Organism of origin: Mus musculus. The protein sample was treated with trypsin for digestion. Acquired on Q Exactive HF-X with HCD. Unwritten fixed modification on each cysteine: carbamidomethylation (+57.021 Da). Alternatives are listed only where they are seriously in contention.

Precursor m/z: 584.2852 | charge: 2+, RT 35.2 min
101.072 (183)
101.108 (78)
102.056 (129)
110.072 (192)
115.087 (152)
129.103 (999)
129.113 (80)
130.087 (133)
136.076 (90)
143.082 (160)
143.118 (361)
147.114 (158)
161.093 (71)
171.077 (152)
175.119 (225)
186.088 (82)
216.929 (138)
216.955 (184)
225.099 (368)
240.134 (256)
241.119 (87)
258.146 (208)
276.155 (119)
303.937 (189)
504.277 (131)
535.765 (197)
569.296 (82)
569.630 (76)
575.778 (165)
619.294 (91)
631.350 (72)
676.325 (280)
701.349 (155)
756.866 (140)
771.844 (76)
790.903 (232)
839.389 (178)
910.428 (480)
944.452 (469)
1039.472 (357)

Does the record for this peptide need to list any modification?
No, there is none to report.

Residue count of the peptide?
Its length is 10 residues.

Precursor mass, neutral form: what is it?
Taking the proton mass 1.00728 off the m/z and then multiplying by 2 gives 1166.556 Da.

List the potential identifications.
KEAYGDLSER, probability 0.99

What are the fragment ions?
175.119 -> y1, 504.277 -> y4, 676.325 -> y6, 839.389 -> y7, 910.428 -> y8, 1039.472 -> y9, 258.146 -> b2, 240.134 -> b2-H2O, 241.119 -> b2-NH3, 101.108 -> a1, 575.778 -> p-NH3++, 102.056 -> imm E, 129.113 -> imm R, 136.076 -> imm Y

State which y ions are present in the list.
y1, y4, y6, y7, y8 and y9.